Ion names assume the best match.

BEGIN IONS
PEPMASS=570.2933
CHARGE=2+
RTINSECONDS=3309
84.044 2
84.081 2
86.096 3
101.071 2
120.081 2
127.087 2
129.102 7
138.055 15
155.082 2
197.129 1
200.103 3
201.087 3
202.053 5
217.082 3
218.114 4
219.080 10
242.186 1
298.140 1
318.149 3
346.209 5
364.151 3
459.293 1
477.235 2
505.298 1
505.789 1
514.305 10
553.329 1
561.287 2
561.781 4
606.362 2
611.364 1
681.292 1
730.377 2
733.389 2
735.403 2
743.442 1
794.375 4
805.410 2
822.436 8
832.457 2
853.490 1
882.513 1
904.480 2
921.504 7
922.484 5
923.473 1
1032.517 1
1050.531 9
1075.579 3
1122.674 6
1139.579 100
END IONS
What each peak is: 84.044 -> immonium E-H2O; 84.081 -> immonium K-NH3; 86.096 -> immonium L/I; 101.071 -> immonium Q; 120.081 -> immonium F; 155.082 -> b2-CH4SO; 200.103 -> y2-H2O; 201.087 -> y2-NH3; 218.114 -> y2; 219.080 -> b2; 318.149 -> b3; 346.209 -> y3; 364.151 -> internal-SEF; 459.293 -> y4; 477.235 -> internal-SEFL; 561.287 -> precursor-H2O(2+); 561.781 -> precursor-NH3(2+); 606.362 -> y5; 681.292 -> b6; 730.377 -> b7-CH4SO; 735.403 -> y6; 794.375 -> b7; 805.410 -> y7-NH3; 822.436 -> y7; 904.480 -> y8-NH3; 921.504 -> y8; 1032.517 -> b9-H2O; 1050.531 -> b9; 1139.579 -> precursor
Peptide: AM(ox)VSEFLKQA
Probability correct: 0.99
Also possible: none close
Calculated mass: 1138.5692 Da
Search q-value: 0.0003
Measured neutral mass: 1138.572 Da
Residues whose order the peaks leave open: A1-M2

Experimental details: The material is from Homo sapiens. Sample details: run type: fraction series; strain: SK-N-MC expressing HLA-A*02:01; material: cells; health: Ewing sarcoma; treatment: untreated; extract: HLA class I peptides (bb7.2 immunoprecipitation); fraction: 3. A protease was not used on the sample before the peptides were measured. Note that the instrument was Orbitrap Fusion.